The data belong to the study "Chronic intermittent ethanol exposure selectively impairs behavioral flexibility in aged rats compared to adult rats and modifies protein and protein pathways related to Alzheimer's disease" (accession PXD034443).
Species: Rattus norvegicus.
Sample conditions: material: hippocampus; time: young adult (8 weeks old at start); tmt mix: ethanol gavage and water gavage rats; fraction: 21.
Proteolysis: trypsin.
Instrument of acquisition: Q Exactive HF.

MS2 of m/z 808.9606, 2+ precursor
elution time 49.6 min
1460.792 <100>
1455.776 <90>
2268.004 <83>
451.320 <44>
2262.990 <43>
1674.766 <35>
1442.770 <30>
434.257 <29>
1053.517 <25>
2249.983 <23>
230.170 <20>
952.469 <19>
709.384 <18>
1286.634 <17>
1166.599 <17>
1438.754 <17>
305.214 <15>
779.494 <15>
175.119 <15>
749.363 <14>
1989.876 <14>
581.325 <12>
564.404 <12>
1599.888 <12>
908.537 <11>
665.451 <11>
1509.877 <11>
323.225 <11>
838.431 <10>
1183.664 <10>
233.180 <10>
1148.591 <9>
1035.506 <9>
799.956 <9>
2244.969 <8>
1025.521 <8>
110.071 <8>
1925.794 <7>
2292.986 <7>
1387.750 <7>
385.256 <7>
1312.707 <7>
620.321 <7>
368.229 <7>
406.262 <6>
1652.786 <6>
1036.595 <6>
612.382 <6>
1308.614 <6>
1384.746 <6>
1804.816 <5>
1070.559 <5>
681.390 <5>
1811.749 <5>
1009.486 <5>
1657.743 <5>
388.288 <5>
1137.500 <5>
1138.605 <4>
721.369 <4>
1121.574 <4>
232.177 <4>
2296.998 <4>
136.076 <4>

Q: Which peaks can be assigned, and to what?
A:
| m/z | ion |
|---|---|
| 451.32 | y1 +K[TMTpro] |
| 564.40 | y2 +I |
| 665.45 | y3 +T |
| 779.49 | y4 +N |
| 908.54 | y5 +E |
| 1036.60 | y6 +Q |
| 1183.66 | y7 +F |
| 434.26 | b1 +[TMTpro]-E |
| 581.33 | b2 +F |
| 709.38 | b3 +Q |
| 838.43 | b4 +E |
| 952.47 | b5 +N |
| 1053.52 | b6 +T |
| 1166.60 | b7 +I |
| 1035.51 | b6-H2O |
| 1148.59 | b7-H2O |
| 406.26 | a1 |
| 681.39 | a3 |
| 1025.52 | a6 |
| 1138.61 | a7 |
| 799.96 | precursor-H2O++ |
| 305.21 | tag ion |

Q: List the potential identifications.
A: [TMTpro]-EFQENTIK[TMTpro]
Chance of being right: 0.99
Next best: none

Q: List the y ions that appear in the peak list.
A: y1, y2, y3, y4, y5, y6 and y7.

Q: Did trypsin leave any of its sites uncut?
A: No site was missed.

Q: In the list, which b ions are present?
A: b1, b2, b3, b4, b5, b6 and b7.